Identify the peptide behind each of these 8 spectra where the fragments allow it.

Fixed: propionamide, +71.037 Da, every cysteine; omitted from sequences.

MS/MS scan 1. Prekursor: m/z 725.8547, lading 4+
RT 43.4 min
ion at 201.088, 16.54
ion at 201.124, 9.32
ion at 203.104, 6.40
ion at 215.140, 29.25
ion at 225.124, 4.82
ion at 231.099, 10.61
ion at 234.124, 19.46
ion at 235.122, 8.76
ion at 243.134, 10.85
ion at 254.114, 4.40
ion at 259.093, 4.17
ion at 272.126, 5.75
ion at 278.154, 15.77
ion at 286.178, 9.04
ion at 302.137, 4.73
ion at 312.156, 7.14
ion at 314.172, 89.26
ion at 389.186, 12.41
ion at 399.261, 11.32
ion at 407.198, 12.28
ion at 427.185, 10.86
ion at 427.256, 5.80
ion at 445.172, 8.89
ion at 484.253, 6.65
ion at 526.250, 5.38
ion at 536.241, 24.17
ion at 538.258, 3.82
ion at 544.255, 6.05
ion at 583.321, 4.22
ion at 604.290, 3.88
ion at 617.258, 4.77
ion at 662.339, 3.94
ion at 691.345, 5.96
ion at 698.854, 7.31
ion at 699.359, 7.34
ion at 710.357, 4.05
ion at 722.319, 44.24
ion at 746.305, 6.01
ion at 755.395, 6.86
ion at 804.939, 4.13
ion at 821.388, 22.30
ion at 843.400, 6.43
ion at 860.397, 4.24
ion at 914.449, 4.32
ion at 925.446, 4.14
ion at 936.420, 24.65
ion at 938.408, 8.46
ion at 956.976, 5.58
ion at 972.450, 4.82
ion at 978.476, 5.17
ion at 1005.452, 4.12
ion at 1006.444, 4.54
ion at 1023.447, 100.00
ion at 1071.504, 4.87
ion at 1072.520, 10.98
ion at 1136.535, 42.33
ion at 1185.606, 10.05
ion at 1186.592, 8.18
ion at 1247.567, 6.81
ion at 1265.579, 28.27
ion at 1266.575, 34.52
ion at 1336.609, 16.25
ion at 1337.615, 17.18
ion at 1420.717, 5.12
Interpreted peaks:
484.25  y4
583.32  y5 +V
843.40  y7 +ME
972.45  y8 +E
914.45  y15(2+)
978.48  y16(2+) +Q
272.13  b3-18
Candidates, best first: {"STTELGENLQELRDLTQEMEVHAEK": 0.90}
Mods: none
Calculated mass: 2899.3869 Da
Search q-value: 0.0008

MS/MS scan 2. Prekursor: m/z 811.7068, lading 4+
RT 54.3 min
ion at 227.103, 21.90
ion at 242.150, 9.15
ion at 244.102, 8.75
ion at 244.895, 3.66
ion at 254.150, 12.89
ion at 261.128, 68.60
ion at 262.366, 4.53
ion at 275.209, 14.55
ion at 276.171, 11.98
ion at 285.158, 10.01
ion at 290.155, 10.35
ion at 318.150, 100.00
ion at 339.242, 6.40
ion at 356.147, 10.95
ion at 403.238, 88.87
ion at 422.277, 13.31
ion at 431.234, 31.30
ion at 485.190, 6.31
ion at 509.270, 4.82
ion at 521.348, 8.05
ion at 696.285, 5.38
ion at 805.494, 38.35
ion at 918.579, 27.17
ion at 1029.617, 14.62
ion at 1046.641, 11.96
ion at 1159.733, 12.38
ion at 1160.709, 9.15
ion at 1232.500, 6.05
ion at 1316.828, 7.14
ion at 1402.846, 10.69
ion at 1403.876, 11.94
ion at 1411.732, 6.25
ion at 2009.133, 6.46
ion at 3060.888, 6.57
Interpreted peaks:
275.21  y2 +KK
422.28  y3 +F
521.35  y4 +V
805.49  y7 +GNI
918.58  y8 +L
1046.64  y9 +Q
1159.73  y10 +L
1402.85  y13 +SGV
261.13  b2 +IM(+15.99)
318.15  b3 +G
431.23  b4 +I
1029.62  y9-17
254.15  b3-64
290.16  a3
403.24  a4
227.10  PE internal
242.15  LQ internal
276.17  FK internal
285.16  LGN internal
356.15  PEE internal
485.19  PEEE internal
Candidates, best first: {"IM(+15.99)GIPEEEQM(+15.99)GLLRVISGVLQLGNIVFKK": 0.90}
Mods: oxidation on M2 and oxidation on M10
Calculated mass: 3242.7771 Da
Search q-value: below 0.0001

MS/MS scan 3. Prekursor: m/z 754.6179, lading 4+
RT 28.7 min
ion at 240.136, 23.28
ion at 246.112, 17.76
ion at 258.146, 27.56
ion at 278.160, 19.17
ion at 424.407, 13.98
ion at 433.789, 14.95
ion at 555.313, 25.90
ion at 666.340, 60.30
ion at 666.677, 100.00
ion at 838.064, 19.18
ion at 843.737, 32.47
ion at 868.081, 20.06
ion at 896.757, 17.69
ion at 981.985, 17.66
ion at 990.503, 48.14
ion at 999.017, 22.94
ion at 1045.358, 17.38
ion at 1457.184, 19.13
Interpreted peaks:
555.31  y4
278.16  y4(2+)
999.02  y17(2+)
666.34  y17(3+)
843.74  y22(3+)
258.15  b3 +VAS
990.50  y8-17
240.14  b3-18
246.11  SAS internal
666.68  y17(3+)+i
Candidates, best first: {"VASASAGSCDVPSPFNHRPGSHLDSHRR": 0.60, "another sequence or form": 0.40}

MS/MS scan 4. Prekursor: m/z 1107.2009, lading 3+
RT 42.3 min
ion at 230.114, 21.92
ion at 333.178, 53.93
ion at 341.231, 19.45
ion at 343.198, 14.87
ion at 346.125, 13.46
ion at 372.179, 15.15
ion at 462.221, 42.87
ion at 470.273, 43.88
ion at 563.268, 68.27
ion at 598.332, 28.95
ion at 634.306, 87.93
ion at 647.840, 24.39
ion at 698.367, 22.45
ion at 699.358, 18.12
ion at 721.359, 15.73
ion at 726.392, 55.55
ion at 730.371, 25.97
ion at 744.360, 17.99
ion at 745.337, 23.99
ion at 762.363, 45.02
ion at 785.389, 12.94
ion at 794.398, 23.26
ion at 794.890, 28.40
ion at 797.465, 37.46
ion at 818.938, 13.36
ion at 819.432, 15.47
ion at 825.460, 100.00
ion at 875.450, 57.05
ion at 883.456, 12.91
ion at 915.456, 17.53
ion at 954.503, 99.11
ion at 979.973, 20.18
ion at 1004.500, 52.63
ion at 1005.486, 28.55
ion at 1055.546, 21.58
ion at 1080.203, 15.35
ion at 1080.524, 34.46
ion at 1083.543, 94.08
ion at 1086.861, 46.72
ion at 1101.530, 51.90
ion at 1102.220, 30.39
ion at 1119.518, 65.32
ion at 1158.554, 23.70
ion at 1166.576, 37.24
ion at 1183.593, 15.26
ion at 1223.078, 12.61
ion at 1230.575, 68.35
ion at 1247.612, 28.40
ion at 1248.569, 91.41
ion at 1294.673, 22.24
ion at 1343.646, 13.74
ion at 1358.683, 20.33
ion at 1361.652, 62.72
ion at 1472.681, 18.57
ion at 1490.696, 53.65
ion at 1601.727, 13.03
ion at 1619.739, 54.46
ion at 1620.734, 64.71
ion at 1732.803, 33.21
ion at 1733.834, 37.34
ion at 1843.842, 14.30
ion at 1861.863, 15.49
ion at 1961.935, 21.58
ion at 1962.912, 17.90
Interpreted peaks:
333.18  y3 +DAK
462.22  y4 +E
563.27  y5 +T
634.31  y6 +A
762.36  y7 +Q
875.45  y8 +L
1004.50  y9 +E
1119.52  y10 +D
1248.57  y11 +E
1361.65  y12 +L
1490.70  y13 +E
1619.74  y14 +E
1732.80  y15 +L
1961.94  y17 +TQ
341.23  b3 +RAL
470.27  b4 +E
598.33  b5 +Q
726.39  b6 +Q
825.46  b7 +V
954.50  b8 +E
1083.54  b9 +E
1230.58  b10 +M(+15.99)
1358.68  b11 +K
730.37  b12(2+) +T
794.40  b13(2+) +Q
915.46  b15(2+) +LE
979.97  b16(2+) +E
1158.55  b19(2+) +LED
1223.08  b20(2+) +E
1343.65  b22(2+) +LQ
744.36  y7-18
745.34  y7-17
1472.68  y13-18
1601.73  y14-18
1843.84  y16-17
1166.58  b10-64
1294.67  b11-64
721.36  b12-18(2+)
785.39  b13-18(2+)
797.47  a7
1055.55  a9
1101.53  parent-17(3+)
230.11  TQ internal
343.20  TQL internal
346.13  TED internal
372.18  LEE internal
1620.73  y14+i
Candidates, best first: {"RALEQQVEEM(+15.99)KTQLEELEDELQATEDAK": 0.99}
Mods: oxidation on M10
Calculated mass: 3318.5773 Da
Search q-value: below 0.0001

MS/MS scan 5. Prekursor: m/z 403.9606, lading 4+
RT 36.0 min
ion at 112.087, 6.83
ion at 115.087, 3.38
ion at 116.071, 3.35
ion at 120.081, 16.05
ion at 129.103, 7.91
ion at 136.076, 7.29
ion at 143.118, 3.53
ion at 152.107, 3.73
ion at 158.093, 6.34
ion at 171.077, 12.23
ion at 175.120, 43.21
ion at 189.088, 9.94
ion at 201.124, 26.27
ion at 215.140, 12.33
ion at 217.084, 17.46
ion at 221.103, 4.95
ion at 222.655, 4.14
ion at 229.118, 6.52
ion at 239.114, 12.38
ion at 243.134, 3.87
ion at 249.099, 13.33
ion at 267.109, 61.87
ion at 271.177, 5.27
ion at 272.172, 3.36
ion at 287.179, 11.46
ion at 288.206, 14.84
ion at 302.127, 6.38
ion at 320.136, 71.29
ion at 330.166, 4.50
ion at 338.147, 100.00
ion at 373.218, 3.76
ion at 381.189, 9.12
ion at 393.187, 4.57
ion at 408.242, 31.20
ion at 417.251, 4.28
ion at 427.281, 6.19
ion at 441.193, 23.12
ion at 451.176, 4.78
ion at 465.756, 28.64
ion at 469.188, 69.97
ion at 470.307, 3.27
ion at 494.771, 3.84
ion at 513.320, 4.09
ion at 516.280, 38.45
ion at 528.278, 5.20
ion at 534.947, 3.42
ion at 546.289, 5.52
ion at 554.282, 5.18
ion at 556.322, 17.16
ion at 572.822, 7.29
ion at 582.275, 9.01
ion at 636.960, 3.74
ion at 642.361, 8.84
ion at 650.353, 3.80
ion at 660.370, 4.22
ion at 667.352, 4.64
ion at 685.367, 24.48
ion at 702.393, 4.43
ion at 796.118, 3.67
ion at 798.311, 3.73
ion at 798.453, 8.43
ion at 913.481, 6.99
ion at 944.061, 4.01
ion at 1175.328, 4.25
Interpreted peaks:
175.12  y1 +R
288.21  y2 +L
222.66  y3(2+) +R
287.18  y4(2+) +E
702.39  y5 +E
408.24  y6(2+) +L
465.76  y7(2+) +D
516.28  y8(2+) +T
572.82  y9(2+) +I
267.11  b2 +HE
338.15  b3 +A
469.19  b4 +M
582.28  b5 +I
158.09  y1-17
271.18  y2-17
427.28  y3-17
556.32  y4-17
685.37  y5-17
798.45  y6-17
913.48  y7-17
249.10  b2-18
320.14  b3-18
451.18  b4-18
239.11  a2
441.19  a4
554.28  a5
189.09  TD-28 internal
201.12  DL-28 internal
215.14  IT internal
217.08  TD internal
229.12  DL internal
243.13  LE internal
330.17  ITD internal
528.28  LEER internal
112.09  immonium R-17
Candidates, best first: {"HEAMITDLEERLR": 0.99}
Mods: none
Calculated mass: 1611.8039 Da
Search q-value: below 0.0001

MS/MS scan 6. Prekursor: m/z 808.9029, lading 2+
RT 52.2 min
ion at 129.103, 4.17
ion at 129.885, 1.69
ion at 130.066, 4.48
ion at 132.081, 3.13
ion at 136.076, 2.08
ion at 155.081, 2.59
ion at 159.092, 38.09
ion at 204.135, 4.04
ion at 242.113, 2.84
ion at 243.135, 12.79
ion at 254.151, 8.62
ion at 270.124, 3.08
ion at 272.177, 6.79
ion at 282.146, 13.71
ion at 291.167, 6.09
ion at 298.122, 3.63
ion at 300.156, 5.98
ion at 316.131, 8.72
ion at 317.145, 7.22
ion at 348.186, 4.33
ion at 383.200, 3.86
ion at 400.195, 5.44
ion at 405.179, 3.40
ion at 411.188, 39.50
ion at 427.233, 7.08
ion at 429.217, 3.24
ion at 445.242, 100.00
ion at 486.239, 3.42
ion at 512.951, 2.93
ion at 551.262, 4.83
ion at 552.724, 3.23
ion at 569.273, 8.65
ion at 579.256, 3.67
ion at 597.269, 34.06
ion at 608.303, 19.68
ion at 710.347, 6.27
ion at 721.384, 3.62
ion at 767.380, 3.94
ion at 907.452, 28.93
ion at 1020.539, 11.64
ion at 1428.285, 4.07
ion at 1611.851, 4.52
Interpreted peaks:
204.14  y2 +GK
597.27  y5 +FDM
710.35  y6 +L
907.45  b7
1020.54  b8 +L
129.10  y1-18
579.26  y5-18
Candidates, best first: {"RTIFNCTLFDMGK": 0.90}
Mods: only the fixed ones
Calculated mass: 1615.7851 Da
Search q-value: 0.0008

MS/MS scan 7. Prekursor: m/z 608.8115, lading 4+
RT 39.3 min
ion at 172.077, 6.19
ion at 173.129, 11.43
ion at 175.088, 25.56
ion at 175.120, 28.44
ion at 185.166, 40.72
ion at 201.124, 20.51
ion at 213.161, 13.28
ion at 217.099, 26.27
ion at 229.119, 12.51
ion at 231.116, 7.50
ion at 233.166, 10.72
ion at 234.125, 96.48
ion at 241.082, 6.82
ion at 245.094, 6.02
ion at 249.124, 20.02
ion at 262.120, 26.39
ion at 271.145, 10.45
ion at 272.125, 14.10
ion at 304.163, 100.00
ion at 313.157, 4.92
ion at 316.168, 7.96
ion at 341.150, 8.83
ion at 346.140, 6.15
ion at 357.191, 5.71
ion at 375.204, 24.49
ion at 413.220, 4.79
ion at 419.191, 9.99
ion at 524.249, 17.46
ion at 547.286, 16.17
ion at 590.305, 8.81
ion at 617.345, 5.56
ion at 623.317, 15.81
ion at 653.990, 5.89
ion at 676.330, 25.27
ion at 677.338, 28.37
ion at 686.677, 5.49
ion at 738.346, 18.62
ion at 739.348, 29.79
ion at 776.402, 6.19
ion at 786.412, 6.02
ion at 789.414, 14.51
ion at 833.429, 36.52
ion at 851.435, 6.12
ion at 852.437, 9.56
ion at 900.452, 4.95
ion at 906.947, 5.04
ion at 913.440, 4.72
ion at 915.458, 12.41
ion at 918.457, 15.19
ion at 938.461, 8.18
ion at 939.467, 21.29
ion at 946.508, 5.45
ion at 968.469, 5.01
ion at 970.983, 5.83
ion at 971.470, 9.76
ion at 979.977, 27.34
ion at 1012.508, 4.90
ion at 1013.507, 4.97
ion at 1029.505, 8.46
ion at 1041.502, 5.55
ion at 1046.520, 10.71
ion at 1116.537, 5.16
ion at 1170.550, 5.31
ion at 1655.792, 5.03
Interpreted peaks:
175.12  y1 +R
304.16  y2 +E
419.19  y3 +D
547.29  y4 +K
676.33  y5 +E
789.41  y6 +L
918.46  y7 +E
1046.52  y8 +Q
786.41  y12(2+)
915.46  y14(2+) +EE
979.98  y15(2+) +E
1029.51  y16(2+) +V
686.68  y16(3+)
262.12  b2 +NF
375.20  b3 +L
900.45  y7-18
906.95  y14-17(2+)
971.47  y15-17(2+)
245.09  b2-17
357.19  b3-18
234.13  a2
185.17  LV-28 internal
201.12  VE-28 internal
213.16  LV internal
229.12  VE internal
Candidates, best first: {"NFLVEEEQRQLQELEKDER": 0.99}
Mods: none
Calculated mass: 2431.1979 Da
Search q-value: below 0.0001

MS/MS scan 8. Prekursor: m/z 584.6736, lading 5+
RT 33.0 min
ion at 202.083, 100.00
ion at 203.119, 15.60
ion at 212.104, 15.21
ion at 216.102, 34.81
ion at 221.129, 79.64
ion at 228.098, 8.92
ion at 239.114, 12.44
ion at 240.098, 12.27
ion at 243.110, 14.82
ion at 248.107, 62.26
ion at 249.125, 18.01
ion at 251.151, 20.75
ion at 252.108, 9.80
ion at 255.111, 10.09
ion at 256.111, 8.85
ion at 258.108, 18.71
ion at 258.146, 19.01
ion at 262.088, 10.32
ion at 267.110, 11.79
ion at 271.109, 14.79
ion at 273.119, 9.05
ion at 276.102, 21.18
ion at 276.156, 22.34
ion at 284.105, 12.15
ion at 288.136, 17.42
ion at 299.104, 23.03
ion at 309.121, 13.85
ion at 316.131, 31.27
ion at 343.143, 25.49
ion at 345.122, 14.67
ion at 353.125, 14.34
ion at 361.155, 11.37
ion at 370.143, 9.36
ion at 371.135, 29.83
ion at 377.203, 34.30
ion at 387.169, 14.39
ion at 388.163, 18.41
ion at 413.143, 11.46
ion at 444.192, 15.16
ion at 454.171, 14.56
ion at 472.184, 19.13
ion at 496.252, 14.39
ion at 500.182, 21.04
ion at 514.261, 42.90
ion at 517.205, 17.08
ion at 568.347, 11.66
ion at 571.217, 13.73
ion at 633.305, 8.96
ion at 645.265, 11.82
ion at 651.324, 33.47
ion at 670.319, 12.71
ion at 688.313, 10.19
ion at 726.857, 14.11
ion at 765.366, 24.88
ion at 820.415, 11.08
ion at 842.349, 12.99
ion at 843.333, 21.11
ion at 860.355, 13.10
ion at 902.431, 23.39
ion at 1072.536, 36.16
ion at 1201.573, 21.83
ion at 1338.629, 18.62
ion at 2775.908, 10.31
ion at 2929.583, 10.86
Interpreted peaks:
276.16  y2 +EK
377.20  y3 +T
514.26  y4 +H
651.32  y5 +H
765.37  y6 +N
902.43  y7 +H
1072.54  y9 +GL
1201.57  y10 +E
1338.63  y11 +H
202.08  b2 +SN
388.16  b3 +W
517.21  b4 +E
645.27  b6 +AG
860.36  b8 +NT
258.15  y2-18
496.25  y4-18
249.13  y4-17(2+)
633.31  y5-18
371.14  b3-17
500.18  b4-17
571.22  b5-17
842.35  b8-18
843.33  b8-17
239.11  HT internal
240.10  EAG-18 internal
243.11  AGN internal
248.11  TC-28 internal
251.15  LH internal
252.11  HN internal
255.11  GNT-18 internal
258.11  EAG internal
262.09  CS internal
267.11  HE internal
273.12  GNT internal
276.10  TC internal
288.14  WE-28 internal
316.13  WE internal
343.14  CSV-18 internal
361.16  CSV internal
387.17  WEA internal
444.19  WEAG internal
Candidates, best first: {"SNWEAGNTFTCSVLHEGLHNHHTEK": 0.99}
Mods: only the fixed ones
Calculated mass: 2918.3154 Da
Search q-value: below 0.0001

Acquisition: Biological source: Homo sapiens. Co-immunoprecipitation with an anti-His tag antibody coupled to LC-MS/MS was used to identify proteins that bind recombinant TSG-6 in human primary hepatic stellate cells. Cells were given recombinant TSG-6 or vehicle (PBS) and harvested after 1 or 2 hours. Sample conditions: material: primary hepatic stellate cells; treatment: recombinant His-tagged TSG-6; time: 2 h; extract: anti-His tag co-immunoprecipitation. Protein digestion was performed with trypsin. These are HCD spectra acquired on Orbitrap Fusion.